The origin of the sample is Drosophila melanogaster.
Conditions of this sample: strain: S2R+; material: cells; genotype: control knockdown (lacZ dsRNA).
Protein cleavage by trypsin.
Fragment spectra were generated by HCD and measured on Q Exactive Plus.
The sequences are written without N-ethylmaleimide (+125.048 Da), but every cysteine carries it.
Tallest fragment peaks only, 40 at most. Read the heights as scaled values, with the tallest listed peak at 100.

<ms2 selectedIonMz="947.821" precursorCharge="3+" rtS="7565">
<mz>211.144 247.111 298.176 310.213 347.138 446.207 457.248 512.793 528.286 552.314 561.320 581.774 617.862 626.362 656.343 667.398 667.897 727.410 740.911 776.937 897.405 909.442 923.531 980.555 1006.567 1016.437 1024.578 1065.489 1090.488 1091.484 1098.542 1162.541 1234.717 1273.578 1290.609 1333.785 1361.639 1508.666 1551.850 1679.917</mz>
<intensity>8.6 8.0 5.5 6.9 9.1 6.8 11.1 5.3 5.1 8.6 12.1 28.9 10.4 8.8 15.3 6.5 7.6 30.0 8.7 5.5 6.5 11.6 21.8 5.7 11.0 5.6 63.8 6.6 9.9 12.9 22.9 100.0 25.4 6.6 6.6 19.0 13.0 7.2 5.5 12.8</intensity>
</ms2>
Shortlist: {"RQLEVTPVTPIVM(ox)AQPSQEM(ox)EQAVK": 0.90}
Modifications: oxidation on M13 and oxidation on M20; Molecular formula: C121H205N33O41S2; Organism: Drosophila melanogaster; Observed mass: 2840.441 Da
Assignments: 211.144 (int. PI), 247.111 (int. VM(ox)), 298.176 (int. VTP), 310.213 (int. PIV), 347.138 (int. M(ox)AQ), 446.207 (int. VM(ox)AQ), 457.248 (int. PIVM(ox)), 512.793 (b9 2+), 528.286 (int. PIVM(ox)A), 552.314 (b10-H2O 2+), 561.320 (b10 2+), 581.774 (y10 2+), 617.862 (b11 2+), 626.362 (b5), 656.343 (int. PIVM(ox)AQ), 667.398 (b12 2+), 667.897 (b12 2+ M+1), 727.410 (b6), 740.911 (b13 2+), 909.442 (y16 2+), 923.531 (b8), 1006.567 (b9-H2O), 1024.578 (b9), 1065.489 (y9), 1098.542 (y10-CH4SO), 1162.541 (y10), 1234.717 (b11), 1273.578 (y11-NH3), 1290.609 (y11), 1333.785 (b12), 1361.639 (y12), 1508.666 (y13), 1551.850 (b14), 1679.917 (b15)